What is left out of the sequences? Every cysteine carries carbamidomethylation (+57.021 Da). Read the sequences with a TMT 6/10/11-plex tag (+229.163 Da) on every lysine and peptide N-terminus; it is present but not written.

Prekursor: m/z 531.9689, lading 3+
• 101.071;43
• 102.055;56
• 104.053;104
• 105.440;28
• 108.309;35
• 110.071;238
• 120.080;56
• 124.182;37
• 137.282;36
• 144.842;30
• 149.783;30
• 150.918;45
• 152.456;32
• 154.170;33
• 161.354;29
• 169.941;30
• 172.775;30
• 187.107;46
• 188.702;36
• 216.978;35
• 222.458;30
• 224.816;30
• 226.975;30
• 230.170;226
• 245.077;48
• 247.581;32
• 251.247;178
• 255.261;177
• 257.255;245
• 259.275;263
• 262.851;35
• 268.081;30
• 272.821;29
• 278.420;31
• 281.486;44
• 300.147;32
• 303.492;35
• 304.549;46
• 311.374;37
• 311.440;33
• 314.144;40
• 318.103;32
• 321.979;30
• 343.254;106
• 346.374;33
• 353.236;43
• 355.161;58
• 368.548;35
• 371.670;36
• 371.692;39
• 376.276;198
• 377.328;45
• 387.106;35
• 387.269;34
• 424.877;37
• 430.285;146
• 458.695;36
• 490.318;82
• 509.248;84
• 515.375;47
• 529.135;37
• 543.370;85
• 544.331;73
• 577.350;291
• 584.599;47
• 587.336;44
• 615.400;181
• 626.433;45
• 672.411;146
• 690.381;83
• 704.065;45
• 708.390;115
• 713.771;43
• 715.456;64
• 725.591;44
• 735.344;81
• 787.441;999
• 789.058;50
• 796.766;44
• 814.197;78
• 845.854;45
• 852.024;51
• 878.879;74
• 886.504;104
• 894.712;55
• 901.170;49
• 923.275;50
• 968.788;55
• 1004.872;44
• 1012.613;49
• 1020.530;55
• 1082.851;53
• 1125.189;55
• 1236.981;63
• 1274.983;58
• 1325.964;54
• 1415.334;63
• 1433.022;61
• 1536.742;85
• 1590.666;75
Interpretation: LSIEDVMSNK
Match confidence: near certain, 99%
Mass error: -0.0 ppm
Explained intensity: 37%
Bonds covered: 9 of 9
Source protein: non-specific serine/threonine protein kinase (MGAL_10B001081, A0A8B6HD03)
Protein positions: 274-283
Protein's organism: Mytilus galloprovincialis
Precursor neutral mass: 1592.885 Da
Peak annotations:
  102.055 immonium E
  104.053 immonium M
  230.170 tag ion
  343.254 b1
  376.276 y1
  430.285 b2
  490.318 y2
  515.375 a3
  543.370 b3
  577.350 y3
  672.411 b4
  690.381 y4-H2O
  708.390 y4
  787.441 b5
  886.504 b6

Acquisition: The specimen is from Mytilus galloprovincialis. The sample: run type: fraction series; material: gills; mixed conditions: control, solvent control (acetone) and TDCPP 10 µg/L at 7 and 28 days; extract: high pH reversed-phase peptide fraction; fraction: fraction 5. The enzyme used for digestion was trypsin. MS used: LTQ Orbitrap Elite.